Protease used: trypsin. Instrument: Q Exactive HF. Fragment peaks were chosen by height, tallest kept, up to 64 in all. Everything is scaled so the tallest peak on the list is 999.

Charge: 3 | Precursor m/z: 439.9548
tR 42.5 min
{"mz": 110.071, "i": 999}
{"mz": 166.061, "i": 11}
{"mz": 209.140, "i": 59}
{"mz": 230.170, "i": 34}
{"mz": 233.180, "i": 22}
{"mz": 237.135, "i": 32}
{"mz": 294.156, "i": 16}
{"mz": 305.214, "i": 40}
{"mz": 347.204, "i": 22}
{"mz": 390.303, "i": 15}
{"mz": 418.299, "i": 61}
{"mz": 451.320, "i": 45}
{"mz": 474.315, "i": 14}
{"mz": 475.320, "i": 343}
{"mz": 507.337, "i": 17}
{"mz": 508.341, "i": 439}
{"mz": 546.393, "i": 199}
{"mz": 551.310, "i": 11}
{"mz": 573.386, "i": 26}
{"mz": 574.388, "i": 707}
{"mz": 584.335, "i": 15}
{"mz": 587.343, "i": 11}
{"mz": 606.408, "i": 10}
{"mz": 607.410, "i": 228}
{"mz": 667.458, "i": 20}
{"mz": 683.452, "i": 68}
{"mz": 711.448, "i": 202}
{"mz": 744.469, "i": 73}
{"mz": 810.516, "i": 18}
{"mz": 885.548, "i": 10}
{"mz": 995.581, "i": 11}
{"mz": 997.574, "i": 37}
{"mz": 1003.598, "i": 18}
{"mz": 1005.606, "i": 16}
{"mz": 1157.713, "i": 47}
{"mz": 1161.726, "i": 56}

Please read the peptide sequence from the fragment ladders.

The precursor at m/z 439.9548, charge 3+, has a neutral mass of 1316.843 Da.

Starting from water plus a proton (19.018), the y series reads from the C-terminus:
y1 451.320: +432.302 = K(+304.21)
y2 508.341: +57.021 = G
y3 607.410: +99.069 = V
y4 744.469: +137.059 = H
Remainder from the last y ion to MH+: 573.38 = possibly L/I + R, after taking off the terminal +304.21 (order not shown)

From a start of one proton (1.007), the b ions read from the N-terminal end:
b1 418.299: +417.292 = L/I with the terminal +304.21
b2 475.320: +57.021 = G
b3 574.388: +99.068 = V
b4 711.448: +137.060 = H
b5 810.516: +99.068 = V
Between the last b ion and the whole peptide (MH+ - H2O): 489.32 = possibly G + K(+304.21) (order not shown)

Peptide: [TMTpro]-LGVHVGK[TMTpro] | calculated mass: 1316.843 Da. The steps do not tell L from I, so the letters chosen there are not shown by the ladders.

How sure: very strong, 99%
Fragment ions: immonium H (110.071); int(VH-CO) (209.140); int(VH) (237.135); int(GVH) (294.156); tag ion (305.214); a1 (390.303); b1 (418.299); y1 (451.320); b2 (475.320); y2 (508.341); a3 (546.393); b3 (574.388); y3 (607.410); a4 (683.452); b4 (711.448); y4 (744.469); b5 (810.516)